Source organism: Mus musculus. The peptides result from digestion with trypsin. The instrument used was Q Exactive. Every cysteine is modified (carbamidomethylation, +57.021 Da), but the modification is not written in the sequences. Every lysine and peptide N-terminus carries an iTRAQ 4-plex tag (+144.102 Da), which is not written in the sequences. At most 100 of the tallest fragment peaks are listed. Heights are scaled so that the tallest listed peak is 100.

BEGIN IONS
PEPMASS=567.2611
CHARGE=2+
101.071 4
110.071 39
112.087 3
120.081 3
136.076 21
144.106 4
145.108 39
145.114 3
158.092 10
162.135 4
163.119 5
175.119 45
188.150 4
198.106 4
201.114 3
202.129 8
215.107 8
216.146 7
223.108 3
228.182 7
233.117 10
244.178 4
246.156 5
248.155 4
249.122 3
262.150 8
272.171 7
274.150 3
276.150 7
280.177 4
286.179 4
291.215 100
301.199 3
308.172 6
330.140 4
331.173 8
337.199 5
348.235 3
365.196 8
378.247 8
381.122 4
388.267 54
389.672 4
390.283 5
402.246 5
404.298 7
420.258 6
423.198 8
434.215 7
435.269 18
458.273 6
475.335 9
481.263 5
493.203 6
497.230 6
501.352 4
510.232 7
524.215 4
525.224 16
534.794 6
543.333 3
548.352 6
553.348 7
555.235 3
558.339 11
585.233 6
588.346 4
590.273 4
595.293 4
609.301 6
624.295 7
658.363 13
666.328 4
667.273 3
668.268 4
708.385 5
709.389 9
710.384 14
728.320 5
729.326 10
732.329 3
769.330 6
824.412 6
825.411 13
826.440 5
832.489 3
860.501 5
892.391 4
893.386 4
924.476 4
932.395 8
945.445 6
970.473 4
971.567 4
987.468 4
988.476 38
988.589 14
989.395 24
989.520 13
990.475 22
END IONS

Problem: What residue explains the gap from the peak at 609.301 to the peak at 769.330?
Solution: Between the peaks lies a gap of 160.029, matching cysteine (C) with carbamidomethylation, for which the residue mass is 160.031.

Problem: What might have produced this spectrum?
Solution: GYCVYGDR (confidence 99%)

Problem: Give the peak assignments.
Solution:
ion	m/z
y1	175.119
y4	510.232
y5	609.301
y6	769.330
y7	932.395
b1	202.129
b2	365.196
b3	525.224
b4	624.295
y1-NH3	158.092
y3-NH3	330.140
y4-NH3	493.203
a2	337.199
a3	497.230
imm. R-NH3	112.087
imm. Y	136.076
whole tag	145.108

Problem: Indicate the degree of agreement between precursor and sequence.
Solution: Calculated m/z: 567.2619; error: -1.5 ppm.

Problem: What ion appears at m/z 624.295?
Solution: You are looking at b4 at m/z 624.295, which corresponds to the first 4 residues (GYCV), charge 1+.

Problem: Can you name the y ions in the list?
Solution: y1, y4, y5, y6 and y7.

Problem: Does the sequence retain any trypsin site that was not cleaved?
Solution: Count: 0.